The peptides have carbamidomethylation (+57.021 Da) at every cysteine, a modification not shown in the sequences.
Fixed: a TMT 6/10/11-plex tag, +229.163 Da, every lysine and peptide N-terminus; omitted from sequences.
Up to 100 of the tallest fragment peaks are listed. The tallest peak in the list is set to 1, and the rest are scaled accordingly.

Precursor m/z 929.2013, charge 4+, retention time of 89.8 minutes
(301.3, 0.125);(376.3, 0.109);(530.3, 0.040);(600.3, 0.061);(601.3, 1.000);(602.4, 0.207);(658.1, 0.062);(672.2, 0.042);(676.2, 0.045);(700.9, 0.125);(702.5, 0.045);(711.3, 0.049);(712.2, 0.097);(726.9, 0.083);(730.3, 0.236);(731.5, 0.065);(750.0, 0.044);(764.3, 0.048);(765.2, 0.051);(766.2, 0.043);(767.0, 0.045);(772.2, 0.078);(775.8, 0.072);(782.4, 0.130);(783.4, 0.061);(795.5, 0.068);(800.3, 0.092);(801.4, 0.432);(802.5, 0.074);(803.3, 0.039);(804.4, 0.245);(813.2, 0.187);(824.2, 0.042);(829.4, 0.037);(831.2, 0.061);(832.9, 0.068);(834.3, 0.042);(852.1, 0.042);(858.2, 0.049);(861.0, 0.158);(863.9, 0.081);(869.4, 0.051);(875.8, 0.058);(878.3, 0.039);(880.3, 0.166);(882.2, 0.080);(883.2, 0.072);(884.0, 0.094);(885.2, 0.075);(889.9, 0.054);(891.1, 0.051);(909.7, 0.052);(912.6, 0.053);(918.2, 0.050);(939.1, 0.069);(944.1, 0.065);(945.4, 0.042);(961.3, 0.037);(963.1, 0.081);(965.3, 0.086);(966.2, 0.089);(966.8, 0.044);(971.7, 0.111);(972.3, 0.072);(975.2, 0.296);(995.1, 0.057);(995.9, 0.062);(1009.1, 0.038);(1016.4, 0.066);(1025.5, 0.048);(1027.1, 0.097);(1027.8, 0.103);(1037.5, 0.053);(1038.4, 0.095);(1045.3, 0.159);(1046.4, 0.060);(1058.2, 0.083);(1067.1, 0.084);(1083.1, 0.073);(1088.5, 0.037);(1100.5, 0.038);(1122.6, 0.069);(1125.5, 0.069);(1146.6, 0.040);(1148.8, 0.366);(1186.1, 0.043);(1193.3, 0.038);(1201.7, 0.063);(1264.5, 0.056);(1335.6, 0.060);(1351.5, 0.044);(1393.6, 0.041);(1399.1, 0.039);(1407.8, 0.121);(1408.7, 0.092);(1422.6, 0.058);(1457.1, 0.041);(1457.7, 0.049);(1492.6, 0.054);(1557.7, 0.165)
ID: TAQQNGDT[+79.9663]PEAQGLDITTYGESNLVAEPQK
P(correct): 0.99
Modified residues: phosphorylation on T8; Formula: C149[13C]8H252N39[15N]2O60P; Intensity explained: 51%; Backbone bonds with an ion: 17 of 29; Observed mass: 3712.776 Da; Order not fixed by the main ion series: T1-Q3, Q4-G6, D7-T8, P9-E10, Q12-G13, D15-I16, E21-L24, P28-Q29
Annotated peaks: 301.3 is y3^2+ | 376.3 is y1 | 530.3 is b3 | 601.3 is y3 | 602.4 is y3 M+1 | 700.9 is y11^2+ | 726.9 is b12-H3PO4^2+ | 730.3 is y4 | 731.5 is y4 M+1 | 782.4 is y12^2+ | 801.4 is y5 | 802.5 is y5 M+1 | 804.4 is b13^2+ | 829.4 is b6 | 861.0 is b14^2+ | 869.4 is b15-H3PO4^2+ | 966.2 is b16-H2O^2+ | 975.2 is b16^2+ | 1025.5 is b17^2+ | 1027.1 is b18-H3PO4^2+ | 1067.1 is b18-H2O^2+ | 1125.5 is b8 | 1146.6 is y19^2+ | 1148.8 is b19-H2O^2+ | 1186.1 is b20^2+ | 1201.7 is b21-H3PO4^2+ | 1351.5 is b10 | 1407.8 is b24^2+ | 1422.6 is b11 | 1557.7 is b27^2+

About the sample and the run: Sample source (organism): Homo sapiens. Sample conditions: strain: HEK293T; material: cells; extract: phosphopeptide enrichment (Fe-NTA); fraction: 4. Digestion enzyme: trypsin. Setup: Orbitrap Fusion Lumos, CID. Expect fragment mass errors of up to 0.5 m/z.